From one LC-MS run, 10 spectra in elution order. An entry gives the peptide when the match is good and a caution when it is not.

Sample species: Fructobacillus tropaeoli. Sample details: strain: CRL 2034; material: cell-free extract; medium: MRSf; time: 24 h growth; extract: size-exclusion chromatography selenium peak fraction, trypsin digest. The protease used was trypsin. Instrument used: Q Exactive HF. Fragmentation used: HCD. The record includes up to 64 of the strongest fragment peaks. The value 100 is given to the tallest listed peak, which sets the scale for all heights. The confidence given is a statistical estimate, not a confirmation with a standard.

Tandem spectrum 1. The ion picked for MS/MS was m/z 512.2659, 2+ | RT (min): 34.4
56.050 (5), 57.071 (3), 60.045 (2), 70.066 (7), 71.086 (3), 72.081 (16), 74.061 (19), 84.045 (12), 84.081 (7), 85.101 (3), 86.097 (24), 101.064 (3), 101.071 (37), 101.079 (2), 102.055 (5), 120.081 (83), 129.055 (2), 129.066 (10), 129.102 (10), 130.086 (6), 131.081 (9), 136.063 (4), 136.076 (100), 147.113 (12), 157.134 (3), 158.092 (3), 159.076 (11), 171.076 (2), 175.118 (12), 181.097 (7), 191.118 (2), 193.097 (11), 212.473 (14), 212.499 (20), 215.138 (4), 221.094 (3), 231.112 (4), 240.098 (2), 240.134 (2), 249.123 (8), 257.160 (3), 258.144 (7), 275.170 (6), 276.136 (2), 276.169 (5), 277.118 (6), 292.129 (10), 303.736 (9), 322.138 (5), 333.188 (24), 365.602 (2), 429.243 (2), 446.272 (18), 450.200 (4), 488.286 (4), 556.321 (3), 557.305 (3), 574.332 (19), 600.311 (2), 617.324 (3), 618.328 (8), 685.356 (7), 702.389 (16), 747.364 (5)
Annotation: 136.076 imm Y | 101.071 imm Q | 333.188 y3 | 86.097 imm L/I | 74.061 a1 | 574.332 y5 | 446.272 y4 | 702.389 y6 | 84.045 imm Q-NH3 | 175.118 y1 | 159.076 b2 | 193.097 GY-CO internal | 292.129 YQ internal | 131.081 a2 | 685.356 y6-NH3 | 322.138 b3 | 276.169 y2 | 450.200 b4 | 557.305 y5-NH3 | 158.092 y1-NH3 | 556.321 y5-H2O | 221.094 GY internal | 429.243 y4-NH3
Call: TGYQQLGTR
Assignment confidence: almost certain, 99%
Modifications: none | Elemental formula: C43H70N14O15 | Intensity explained: 54% | Measured neutral mass: 1022.517 Da

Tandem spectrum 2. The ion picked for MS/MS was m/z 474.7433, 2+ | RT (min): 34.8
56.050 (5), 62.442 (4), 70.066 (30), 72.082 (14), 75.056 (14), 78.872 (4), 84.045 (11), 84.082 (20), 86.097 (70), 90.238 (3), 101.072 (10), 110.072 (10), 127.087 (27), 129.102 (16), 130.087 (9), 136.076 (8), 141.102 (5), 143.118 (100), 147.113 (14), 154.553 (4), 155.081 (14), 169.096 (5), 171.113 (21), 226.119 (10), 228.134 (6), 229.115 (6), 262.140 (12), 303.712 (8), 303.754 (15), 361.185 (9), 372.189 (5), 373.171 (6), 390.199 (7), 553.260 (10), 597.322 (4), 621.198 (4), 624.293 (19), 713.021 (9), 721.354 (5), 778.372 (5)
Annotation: 143.118 a2 | 86.097 imm L/I | 70.066 imm P | 127.087 GP-CO internal | 171.113 b2 | 84.082 imm K-NH3 | 624.293 y5 | 129.102 y1-H2O | 147.113 y1 | 155.081 GP internal | 262.140 y2 | 84.045 imm Q-NH3 | 553.260 y4 | 226.119 GPA internal | 101.072 imm Q | 130.087 y1-NH3 | 136.076 imm Y | 390.199 y3 | 228.134 b3 | 373.171 y3-NH3 | 372.189 y3-H2O | 169.096 PA internal | 721.354 y6 | 778.372 y7 | 141.102 PA-CO internal
Call: GIGPAYQDK
Assignment confidence: almost certain, 99%
Modifications: none | Elemental formula: C42H65N11O14 | Intensity explained: 80% | Measured neutral mass: 947.472 Da

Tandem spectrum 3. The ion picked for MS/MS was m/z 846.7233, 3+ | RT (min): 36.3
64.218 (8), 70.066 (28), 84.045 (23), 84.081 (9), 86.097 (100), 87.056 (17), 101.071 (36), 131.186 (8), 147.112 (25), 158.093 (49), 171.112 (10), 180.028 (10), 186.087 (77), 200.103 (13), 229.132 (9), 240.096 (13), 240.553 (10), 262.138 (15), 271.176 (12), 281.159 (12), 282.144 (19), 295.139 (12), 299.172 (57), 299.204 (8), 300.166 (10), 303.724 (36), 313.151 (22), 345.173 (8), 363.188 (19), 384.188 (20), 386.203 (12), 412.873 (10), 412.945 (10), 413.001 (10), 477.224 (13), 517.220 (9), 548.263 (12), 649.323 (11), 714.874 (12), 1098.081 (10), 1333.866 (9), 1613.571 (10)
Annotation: 86.097 imm L/I | 186.087 b2 | 299.172 b3 | 158.093 a2 | 101.071 imm Q | 70.066 imm P | 147.112 y1 | 84.045 imm Q-NH3 | 313.151 PTN internal | 384.188 PTNA internal | 282.144 b3-NH3 | 363.188 y3 | 87.056 a1 | 262.138 y2 | 477.224 y4 | 200.103 AQ internal | 386.203 b4 | 548.263 y5 | 295.139 PTN-H2O internal | 281.159 b3-H2O | 271.176 a3 | 649.323 y6 | 84.081 imm K-NH3 | 345.173 y3-H2O
Call: NALSGSTTTPTNAAQQSGSDTANTDK
Assignment confidence: highly likely, 90%
Modifications: none | Elemental formula: C99H164N32O46 | Intensity explained: 75% | Measured neutral mass: 2537.148 Da

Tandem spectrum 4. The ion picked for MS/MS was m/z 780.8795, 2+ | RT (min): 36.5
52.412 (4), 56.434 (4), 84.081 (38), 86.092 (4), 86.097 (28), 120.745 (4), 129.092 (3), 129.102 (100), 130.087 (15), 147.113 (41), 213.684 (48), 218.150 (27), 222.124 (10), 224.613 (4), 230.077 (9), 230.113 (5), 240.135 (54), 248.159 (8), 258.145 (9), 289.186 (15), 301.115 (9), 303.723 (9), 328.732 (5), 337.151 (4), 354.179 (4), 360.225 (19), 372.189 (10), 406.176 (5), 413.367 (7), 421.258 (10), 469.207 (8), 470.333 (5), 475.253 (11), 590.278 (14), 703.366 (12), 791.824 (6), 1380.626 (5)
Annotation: 129.102 y1-H2O | 240.135 b2-H2O | 147.113 y1 | 84.081 imm K-NH3 | 86.097 imm L/I | 218.150 y2 | 360.225 y4 | 289.186 y3 | 130.087 y1-NH3 | 590.278 y6 | 703.366 y7 | 475.253 y5 | 372.189 b3 | 258.145 b2 | 230.077 ND internal | 301.115 NDA internal | 469.207 b4-H2O | 354.179 b3-H2O
Call: EKNDANSVIDDAAAK
Assignment confidence: almost certain, 99%
Modifications: none | Elemental formula: C63H105N19O27 | Intensity explained: 74% | Measured neutral mass: 1559.744 Da

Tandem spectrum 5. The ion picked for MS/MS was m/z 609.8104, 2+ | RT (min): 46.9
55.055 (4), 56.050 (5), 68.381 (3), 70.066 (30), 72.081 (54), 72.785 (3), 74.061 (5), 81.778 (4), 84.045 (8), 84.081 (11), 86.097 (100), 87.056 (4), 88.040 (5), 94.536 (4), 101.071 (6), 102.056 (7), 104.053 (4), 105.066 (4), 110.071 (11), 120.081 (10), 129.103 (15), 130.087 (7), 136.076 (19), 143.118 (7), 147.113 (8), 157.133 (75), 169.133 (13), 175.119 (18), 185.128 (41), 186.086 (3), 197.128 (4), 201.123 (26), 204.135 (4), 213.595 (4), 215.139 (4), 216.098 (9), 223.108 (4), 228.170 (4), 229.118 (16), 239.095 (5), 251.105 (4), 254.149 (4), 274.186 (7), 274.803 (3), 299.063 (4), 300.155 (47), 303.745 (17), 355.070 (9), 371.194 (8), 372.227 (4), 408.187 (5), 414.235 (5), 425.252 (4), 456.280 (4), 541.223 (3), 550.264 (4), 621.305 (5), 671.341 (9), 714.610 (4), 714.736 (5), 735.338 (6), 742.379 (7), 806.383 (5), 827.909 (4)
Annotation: 86.097 imm L/I | 157.133 a2 | 72.081 imm V | 300.155 b3 | 185.128 b2 | 201.123 LD-CO internal | 175.119 y1 | 229.118 LD internal | 84.045 imm E-H2O | 274.186 y2 | 102.056 imm E | 742.379 y7-CH4SO | 735.338 y6 | 621.305 y5 | 806.383 y7 | 88.040 imm D | 87.056 imm N | 550.264 y4 | 104.053 imm M | 186.086 AN internal
Call: ALDLANAM[+15.9949]EVR
Assignment confidence: almost certain, 99%
Modifications: oxidation on M8 | Elemental formula: C50H87N15O18S | Intensity explained: 59% | Measured neutral mass: 1217.606 Da

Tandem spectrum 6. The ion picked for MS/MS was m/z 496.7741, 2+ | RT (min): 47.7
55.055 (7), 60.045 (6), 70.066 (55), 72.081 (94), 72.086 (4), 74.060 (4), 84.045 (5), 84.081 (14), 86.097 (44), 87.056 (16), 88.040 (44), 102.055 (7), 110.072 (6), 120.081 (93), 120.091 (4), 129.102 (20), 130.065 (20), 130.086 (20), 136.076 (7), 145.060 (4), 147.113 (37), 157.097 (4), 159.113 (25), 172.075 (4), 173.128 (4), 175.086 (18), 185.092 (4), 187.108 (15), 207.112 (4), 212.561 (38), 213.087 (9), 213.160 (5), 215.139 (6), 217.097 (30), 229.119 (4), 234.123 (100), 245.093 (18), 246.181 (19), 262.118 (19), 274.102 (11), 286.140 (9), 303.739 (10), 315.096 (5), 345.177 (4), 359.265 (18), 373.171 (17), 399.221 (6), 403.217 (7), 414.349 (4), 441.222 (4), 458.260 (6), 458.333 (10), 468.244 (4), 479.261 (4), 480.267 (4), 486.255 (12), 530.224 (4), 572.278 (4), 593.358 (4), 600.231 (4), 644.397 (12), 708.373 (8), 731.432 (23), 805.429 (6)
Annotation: 234.123 a2 | 72.081 imm V | 120.081 imm F | 86.097 imm L/I | 147.113 y1 | 731.432 y7 | 129.102 y1-H2O | 130.086 y1-NH3 | 246.181 y2 | 262.118 b2 | 245.093 b2-NH3 | 359.265 y3 | 373.171 SGEV internal | 87.056 a1 | 84.081 imm K-NH3 | 644.397 y6 | 274.102 SGE internal | 458.333 y4 | 286.140 GEV internal | 102.055 imm E | 60.045 imm S | 399.221 GEVL internal | 84.045 imm E-H2O | 213.160 VL internal | 229.119 EV internal | 145.060 SG internal
Call: NFSGEVLVK
Assignment confidence: almost certain, 99%
Modifications: none | Elemental formula: C45H73N11O14 | Intensity explained: 61% | Measured neutral mass: 991.534 Da

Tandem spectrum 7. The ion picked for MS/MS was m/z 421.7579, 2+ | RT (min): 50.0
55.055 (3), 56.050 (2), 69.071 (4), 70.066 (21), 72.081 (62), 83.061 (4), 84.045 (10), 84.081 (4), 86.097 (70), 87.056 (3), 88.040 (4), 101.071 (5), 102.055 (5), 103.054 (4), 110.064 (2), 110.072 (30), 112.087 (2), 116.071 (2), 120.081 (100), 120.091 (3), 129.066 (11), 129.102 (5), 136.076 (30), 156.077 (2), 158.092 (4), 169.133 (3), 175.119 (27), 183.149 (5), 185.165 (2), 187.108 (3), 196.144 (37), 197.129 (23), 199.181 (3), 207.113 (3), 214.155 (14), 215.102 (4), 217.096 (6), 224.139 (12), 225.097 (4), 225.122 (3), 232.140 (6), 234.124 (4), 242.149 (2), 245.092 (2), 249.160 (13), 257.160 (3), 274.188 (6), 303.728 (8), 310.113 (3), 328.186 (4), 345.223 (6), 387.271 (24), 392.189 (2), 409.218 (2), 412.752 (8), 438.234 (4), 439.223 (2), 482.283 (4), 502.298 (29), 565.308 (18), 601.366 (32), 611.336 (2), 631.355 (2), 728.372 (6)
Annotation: 86.097 imm L/I | 72.081 imm V | 601.366 y5 | 502.298 y4 | 175.119 y1 | 387.271 y3 | 214.155 a2 | 224.139 b2-H2O | 84.045 imm Q-NH3 | 412.752 parent-H2O^2 | 274.188 y2 | 101.071 a1 | 215.102 VD internal | 158.092 y1-NH3 | 328.186 IVD internal | 438.234 b4-H2O | 88.040 imm D | 257.160 y2-NH3 | 225.122 b2-NH3 | 187.108 VD-CO internal | 242.149 b2 | 439.223 b4-NH3 | 112.087 imm R-NH3
Call: QIVDLVR
Assignment confidence: almost certain, 99%
Modifications: none | Elemental formula: C37H67N11O11 | Intensity explained: 45% | Measured neutral mass: 841.501 Da

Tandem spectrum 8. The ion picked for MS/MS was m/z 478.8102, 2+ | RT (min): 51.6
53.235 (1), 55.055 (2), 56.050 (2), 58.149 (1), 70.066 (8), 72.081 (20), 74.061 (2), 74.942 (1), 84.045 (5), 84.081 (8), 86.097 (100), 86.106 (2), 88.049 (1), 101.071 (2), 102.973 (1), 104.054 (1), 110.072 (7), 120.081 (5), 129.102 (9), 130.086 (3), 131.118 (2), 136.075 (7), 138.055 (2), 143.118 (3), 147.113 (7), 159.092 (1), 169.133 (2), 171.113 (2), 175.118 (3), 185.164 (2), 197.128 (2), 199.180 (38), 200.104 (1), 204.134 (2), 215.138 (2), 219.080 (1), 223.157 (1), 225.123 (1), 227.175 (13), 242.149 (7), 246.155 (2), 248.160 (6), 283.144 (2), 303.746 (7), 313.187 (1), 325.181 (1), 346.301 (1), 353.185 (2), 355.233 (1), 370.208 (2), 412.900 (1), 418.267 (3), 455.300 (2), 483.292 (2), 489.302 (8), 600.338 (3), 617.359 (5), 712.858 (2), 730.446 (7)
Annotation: 86.097 imm L/I | 199.180 a2 | 227.175 b2 | 129.102 y1-H2O | 489.302 y5 | 84.081 imm K-NH3 | 147.113 y1 | 730.446 y7 | 242.149 LQ internal | 248.160 y2 | 617.359 y6 | 84.045 imm Q-NH3 | 418.267 y4 | 130.086 y1-NH3 | 600.338 y6-NH3 | 143.118 GI-CO internal | 74.061 imm T | 101.071 imm Q | 197.128 IT-H2O internal | 215.138 IT internal | 370.208 LQAG internal | 171.113 GI internal | 355.233 LLQ internal | 313.187 LQA internal | 200.104 QA internal
Call: LLLQAGITK
Assignment confidence: almost certain, 99%
Modifications: none | Elemental formula: C44H81N11O12 | Intensity explained: 71% | Measured neutral mass: 955.606 Da

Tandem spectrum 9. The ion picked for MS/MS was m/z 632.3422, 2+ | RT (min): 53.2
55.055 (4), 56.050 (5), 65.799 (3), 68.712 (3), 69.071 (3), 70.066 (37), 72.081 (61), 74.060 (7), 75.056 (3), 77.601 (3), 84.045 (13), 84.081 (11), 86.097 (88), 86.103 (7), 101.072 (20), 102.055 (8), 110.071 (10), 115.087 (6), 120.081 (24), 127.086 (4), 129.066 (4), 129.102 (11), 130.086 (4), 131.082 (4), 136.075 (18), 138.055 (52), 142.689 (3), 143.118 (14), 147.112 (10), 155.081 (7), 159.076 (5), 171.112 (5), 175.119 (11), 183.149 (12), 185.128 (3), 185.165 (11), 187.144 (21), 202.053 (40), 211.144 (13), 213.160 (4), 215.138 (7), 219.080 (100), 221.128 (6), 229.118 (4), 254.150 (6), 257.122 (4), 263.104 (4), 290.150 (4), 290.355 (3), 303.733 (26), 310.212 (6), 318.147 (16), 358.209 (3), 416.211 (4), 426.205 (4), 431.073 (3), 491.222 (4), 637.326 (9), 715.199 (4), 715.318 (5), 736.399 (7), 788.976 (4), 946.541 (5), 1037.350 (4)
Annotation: 219.080 b2 | 86.097 imm L/I | 72.081 imm V | 70.066 imm P | 120.081 imm F | 101.072 imm Q | 318.147 b3 | 84.045 imm Q-NH3 | 211.144 PL internal | 183.149 PL-CO internal | 185.165 LV-CO internal | 84.081 imm K-NH3 | 129.102 y1-H2O | 147.112 y1 | 637.326 y6 | 155.081 b2-CH4SO | 736.399 y7 | 254.150 b3-CH4SO | 310.212 VPL internal | 159.076 SA internal | 946.541 y9 | 290.150 a3 | 416.211 y4-NH3 | 130.086 y1-NH3 | 213.160 LV internal | 131.082 SA-CO internal
Call: AM[+15.9949]VPLVGFQSAK
Assignment confidence: highly likely, 90%
Modifications: oxidation on M2 | Elemental formula: C57H94N14O16S | Intensity explained: 60% | Measured neutral mass: 1262.670 Da

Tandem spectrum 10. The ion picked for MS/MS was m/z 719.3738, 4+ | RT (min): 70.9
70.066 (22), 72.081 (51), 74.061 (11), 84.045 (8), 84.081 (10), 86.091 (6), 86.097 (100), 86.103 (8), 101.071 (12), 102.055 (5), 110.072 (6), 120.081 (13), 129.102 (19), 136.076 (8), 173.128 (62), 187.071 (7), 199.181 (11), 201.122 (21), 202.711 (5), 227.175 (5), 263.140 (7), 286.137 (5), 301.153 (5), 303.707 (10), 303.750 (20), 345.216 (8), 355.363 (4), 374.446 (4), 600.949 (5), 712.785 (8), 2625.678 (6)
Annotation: 86.097 imm L/I | 173.128 a2 | 72.081 imm V | 70.066 imm P | 201.122 b2 | 129.102 y1-H2O | 120.081 imm F | 101.071 imm Q | 74.061 y1^2 | 84.081 imm K-NH3 | 84.045 imm E-H2O | 136.076 imm Y | 345.216 y3 | 187.071 EG internal | 110.072 imm H | 102.055 imm E | 286.137 VEG internal
Call: TVEGVIEQYLATVKPM[+15.9949]HNQFVEPTK
Assignment confidence: about even, 60%
Measured neutral mass: 2873.466 Da